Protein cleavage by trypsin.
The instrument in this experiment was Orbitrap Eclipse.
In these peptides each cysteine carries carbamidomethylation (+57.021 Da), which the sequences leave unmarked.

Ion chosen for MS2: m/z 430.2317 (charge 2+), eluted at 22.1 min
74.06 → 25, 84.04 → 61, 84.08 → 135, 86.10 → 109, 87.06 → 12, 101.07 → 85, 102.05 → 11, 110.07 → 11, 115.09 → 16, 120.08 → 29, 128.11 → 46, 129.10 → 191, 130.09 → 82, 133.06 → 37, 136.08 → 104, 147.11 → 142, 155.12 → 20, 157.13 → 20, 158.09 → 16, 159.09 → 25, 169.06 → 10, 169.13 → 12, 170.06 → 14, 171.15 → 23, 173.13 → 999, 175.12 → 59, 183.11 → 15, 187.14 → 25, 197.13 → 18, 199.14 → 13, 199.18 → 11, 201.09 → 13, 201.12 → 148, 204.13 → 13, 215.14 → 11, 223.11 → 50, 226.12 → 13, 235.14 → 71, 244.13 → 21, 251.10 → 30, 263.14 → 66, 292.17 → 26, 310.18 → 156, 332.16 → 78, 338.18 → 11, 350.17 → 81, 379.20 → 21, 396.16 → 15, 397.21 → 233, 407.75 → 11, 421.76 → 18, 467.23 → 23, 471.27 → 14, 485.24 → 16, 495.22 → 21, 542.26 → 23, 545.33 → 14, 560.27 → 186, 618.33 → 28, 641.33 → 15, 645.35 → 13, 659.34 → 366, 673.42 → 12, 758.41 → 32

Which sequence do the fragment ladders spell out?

The neutral mass calculated from the precursor m/z 430.2317 and charge 2+ is 858.449 Da.

The y series is read from the C-terminus and starts from water plus a proton (19.018):
y1 147.11: +128.09 = K
y2 310.18: +163.07 = Y
y3 397.21: +87.03 = S
y4 560.27: +163.06 = Y
y5 659.34: +99.07 = V
y6 758.41: +99.07 = V
Between the last y ion and the whole peptide (MH+): 101.05 = T

Match: TVVYSYK, calculated mass 858.449 Da.

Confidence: 99%
Explained peaks: 74.06 (a1), 84.08 (Imm-K-NH3), 129.10 (y1-H2O), 130.09 (y1-NH3), 136.08 (Imm-Y), 147.11 (y1), 171.15 (int VV-CO), 173.13 (a2), 183.11 (b2-H2O), 199.14 (int VV), 201.12 (b2), 223.11 (int YS-CO), 235.14 (int VY-CO), 251.10 (int YS), 263.14 (int VY), 292.17 (y2-H2O), 310.18 (y2), 332.16 (int VYS-H2O), 350.17 (int VYS), 379.20 (y3-H2O), 397.21 (y3), 542.26 (y4-H2O), 560.27 (y4), 641.33 (y5-H2O), 659.34 (y5), 758.41 (y6)